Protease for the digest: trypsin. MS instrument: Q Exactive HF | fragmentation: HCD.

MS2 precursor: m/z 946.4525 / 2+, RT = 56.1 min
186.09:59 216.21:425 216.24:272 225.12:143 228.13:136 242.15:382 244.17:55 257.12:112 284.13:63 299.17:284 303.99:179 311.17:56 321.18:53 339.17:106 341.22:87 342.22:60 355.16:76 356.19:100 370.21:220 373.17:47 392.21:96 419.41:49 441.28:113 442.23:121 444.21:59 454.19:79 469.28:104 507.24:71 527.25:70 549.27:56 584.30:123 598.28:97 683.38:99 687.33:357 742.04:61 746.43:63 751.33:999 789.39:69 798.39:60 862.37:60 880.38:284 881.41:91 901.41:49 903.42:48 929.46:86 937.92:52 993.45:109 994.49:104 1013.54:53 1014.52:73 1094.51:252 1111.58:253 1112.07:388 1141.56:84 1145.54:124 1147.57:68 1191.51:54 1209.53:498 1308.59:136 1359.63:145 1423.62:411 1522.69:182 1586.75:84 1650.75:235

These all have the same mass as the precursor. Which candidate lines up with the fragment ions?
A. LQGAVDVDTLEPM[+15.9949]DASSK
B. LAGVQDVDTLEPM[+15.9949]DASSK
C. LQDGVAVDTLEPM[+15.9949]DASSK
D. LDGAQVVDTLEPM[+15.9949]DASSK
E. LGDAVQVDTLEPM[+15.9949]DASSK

Selected: A, LQGAVDVDTLEPM[+15.9949]DASSK. b and y ions that find a matching peak: 20 for A, 18 for B, 15 for C, 13 for D and 13 for E.

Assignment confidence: secure
What each peak is: {"int. QG": 186.09, "b2-NH3": 225.12, "int. GAV": 228.13, "b2": 242.15, "int. QGA": 257.12, "b3": 299.17, "y3": 321.18, "int. QGAV": 356.19, "b4": 370.21, "y4": 392.21, "a5": 441.28, "b5": 469.28, "y5": 507.24, "b6": 584.30, "b7": 683.38, "y7-CH4SO": 687.33, "y7": 751.33, "b8": 798.39, "y8-H2O": 862.37, "y8": 880.38, "y17-NH3^2+": 881.41, "y9-CH4SO": 929.46, "precursor-NH3^2+": 937.92, "y9": 993.45, "y10": 1094.51, "b11": 1141.56, "y11-CH4SO": 1145.54, "y11-H2O": 1191.51, "y11": 1209.53, "y12": 1308.59, "y13-CH4SO": 1359.63, "y13": 1423.62, "y14": 1522.69, "y16-CH4SO": 1586.75, "y16": 1650.75}